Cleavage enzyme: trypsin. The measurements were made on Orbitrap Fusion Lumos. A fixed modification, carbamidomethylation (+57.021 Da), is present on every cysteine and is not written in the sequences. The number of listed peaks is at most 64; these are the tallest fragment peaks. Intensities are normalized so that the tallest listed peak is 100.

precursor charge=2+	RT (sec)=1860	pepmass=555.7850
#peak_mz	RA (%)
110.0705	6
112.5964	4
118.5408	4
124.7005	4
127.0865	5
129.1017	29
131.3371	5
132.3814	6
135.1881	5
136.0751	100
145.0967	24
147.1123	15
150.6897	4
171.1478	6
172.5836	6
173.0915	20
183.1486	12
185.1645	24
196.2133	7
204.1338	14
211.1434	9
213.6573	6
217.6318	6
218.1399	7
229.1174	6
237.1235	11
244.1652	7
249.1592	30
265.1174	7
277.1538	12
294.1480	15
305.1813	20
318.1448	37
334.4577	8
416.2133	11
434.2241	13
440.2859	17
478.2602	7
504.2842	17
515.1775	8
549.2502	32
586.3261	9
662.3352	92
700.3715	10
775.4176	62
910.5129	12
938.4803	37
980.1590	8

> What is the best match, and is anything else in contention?
1) ATYLIDETGK (very strong, 99%)

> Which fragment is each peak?
- y1-18, 129.1017
- immonium Y, 136.0751
- a2, 145.0967
- y1, 147.1123
- b2, 173.0915
- y2, 204.1338
- internal-ID, 229.1174
- internal-TY-28, 237.1235
- internal-YL-28, 249.1592
- internal-TY, 265.1174
- internal-YL, 277.1538
- y3, 305.1813
- b3-18, 318.1448
- y4-18, 416.2133
- y4, 434.2241
- y5, 549.2502
- y6, 662.3352
- y7, 775.4176
- y8, 938.4803

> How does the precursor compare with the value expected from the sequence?
With a calculated m/z of 555.7875, the error comes to -4.5 ppm.

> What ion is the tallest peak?
mz=136.0751; ion=immonium Y; description=the immonium ion of tyrosine

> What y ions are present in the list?
y1, y2, y3, y4, y5, y6, y7 and y8.